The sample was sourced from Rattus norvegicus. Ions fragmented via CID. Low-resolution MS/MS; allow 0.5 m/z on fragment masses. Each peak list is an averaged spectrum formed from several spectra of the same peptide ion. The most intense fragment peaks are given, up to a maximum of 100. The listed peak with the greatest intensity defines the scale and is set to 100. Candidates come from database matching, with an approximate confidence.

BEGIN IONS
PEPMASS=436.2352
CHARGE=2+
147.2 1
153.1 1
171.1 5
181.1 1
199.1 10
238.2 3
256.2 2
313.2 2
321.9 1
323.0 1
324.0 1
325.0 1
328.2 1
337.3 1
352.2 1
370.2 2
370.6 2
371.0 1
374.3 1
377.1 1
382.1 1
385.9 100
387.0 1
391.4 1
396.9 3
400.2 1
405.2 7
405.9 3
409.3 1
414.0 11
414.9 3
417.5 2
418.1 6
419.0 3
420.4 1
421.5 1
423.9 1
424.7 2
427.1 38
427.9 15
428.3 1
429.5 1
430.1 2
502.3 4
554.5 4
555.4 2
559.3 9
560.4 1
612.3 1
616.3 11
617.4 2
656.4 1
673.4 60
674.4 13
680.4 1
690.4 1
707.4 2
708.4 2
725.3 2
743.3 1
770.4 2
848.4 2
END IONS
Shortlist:
1. TPGGGGANLK | high, 99%
Explained intensity: 62%; Backbone bonds with an ion: 6 of 9; Protein: C-type natriuretic peptide (Nppc, P55207); Residues: 56-65
Fragment annotation:
- y9^2, 385.9
- y8, 673.4
- y8+i, 674.4
- y7, 616.3
- b2, 199.1
- y6, 559.3
- a2, 171.1
- y5, 502.3
- b3-H2O, 238.2
- y9, 770.4
- b3, 256.2
- b9, 725.3
- b9-H2O, 707.4
- y7+i, 617.4
- b4, 313.2
- y6+i, 560.4